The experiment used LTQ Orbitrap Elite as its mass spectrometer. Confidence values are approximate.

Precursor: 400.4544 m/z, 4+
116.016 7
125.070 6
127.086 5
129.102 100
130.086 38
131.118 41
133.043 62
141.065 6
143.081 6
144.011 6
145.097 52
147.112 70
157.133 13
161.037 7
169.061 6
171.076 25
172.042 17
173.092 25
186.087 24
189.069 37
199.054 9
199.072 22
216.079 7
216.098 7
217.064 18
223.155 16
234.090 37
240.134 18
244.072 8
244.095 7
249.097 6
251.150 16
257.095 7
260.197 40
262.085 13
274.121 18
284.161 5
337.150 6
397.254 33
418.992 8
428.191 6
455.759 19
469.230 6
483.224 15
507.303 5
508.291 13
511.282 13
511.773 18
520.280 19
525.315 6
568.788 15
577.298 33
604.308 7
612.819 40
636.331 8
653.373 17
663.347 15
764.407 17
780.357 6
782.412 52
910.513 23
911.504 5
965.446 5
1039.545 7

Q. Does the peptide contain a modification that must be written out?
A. Yes. Present: carbamidomethylation on C2.

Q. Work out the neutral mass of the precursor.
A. Taking the proton mass 1.00728 off the m/z and then multiplying by 4 gives 1597.788 Da.

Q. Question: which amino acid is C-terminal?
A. K, that is, lysine.

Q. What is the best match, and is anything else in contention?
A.
1. IC[Carbamidomethyl]TANEKEQQHIK (high)

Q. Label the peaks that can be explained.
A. 129.102 -> y1-H2O; 130.086 -> y1-NH3; 133.043 -> C(cam) immonium; 145.097 -> internal TA-CO; 147.112 -> y1; 173.092 -> internal TA; 186.087 -> internal AN; 216.098 -> internal NE-CO; 223.155 -> internal HI-CO; 234.090 -> internal C[Carbamidomethyl]T-CO; 244.072 -> internal C[Carbamidomethyl]T-H2O; 244.095 -> internal NE; 251.150 -> internal HI; 260.197 -> y2; 262.085 -> internal C[Carbamidomethyl]T; 274.121 -> b2; 397.254 -> y3; 428.191 -> b4-H2O; 455.759 -> y7 2+; 507.303 -> y4-H2O; 508.291 -> y4-NH3; 511.282 -> y8-H2O 2+; 511.773 -> y8-NH3 2+; 520.280 -> y8 2+; 525.315 -> y4; 568.788 -> y9-NH3 2+; 577.298 -> y9 2+; 604.308 -> y10-NH3 2+; 612.819 -> y10 2+; 653.373 -> y5; 663.347 -> y11 2+; 764.407 -> y6-H2O; 782.412 -> y6; 910.513 -> y7; 911.504 -> y7 13C; 1039.545 -> y8

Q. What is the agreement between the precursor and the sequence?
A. Referenced to the computed m/z of 400.4543, the error is +0.2 ppm.